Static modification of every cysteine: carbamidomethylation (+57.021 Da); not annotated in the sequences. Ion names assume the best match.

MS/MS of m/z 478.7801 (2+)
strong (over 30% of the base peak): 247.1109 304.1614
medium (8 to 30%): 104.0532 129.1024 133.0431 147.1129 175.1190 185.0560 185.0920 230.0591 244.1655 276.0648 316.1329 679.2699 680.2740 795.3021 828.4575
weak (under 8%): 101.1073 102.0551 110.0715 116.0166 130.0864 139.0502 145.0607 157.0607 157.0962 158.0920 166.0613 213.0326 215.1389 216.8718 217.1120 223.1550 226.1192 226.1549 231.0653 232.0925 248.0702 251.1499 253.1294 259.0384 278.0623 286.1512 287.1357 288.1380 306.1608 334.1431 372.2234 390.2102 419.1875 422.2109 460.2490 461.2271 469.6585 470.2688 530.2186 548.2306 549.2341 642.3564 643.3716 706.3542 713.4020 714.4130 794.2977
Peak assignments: 147.1129 is y1; 244.1655 is y2; 372.2234 is y4; 643.3716 is y7; 714.4130 is y8; 828.4575 is y9; 642.3564 is b7; 129.1024 is y1-H2O; 130.0864 is y1-NH3; 226.1549 is y2-H2O; 226.1192 is b2-NH3; 101.1073 is a1; 470.2688 is precursor-NH3²⁺
Proposed sequence: KNASLAGAPK (0.90)
Elemental formula: C41H73N13O13
Monoisotopic mass: 955.5451 Da
Matched intensity: 18%
From protein: [Pyruvate dehydrogenase (acetyl-transferring)] kinase isozyme 2, mitochondrial (PDK2, Q15119)
Protein positions: 9-18
Taxon: Homo sapiens
Precursor neutral mass: 955.546 Da
Termini: one end was not made by the enzyme

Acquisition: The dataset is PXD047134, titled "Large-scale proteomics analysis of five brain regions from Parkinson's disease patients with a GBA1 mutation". In terms of species, the sample is from Homo sapiens. Digestion enzyme: trypsin. Acquisition: HCD on Q Exactive HF.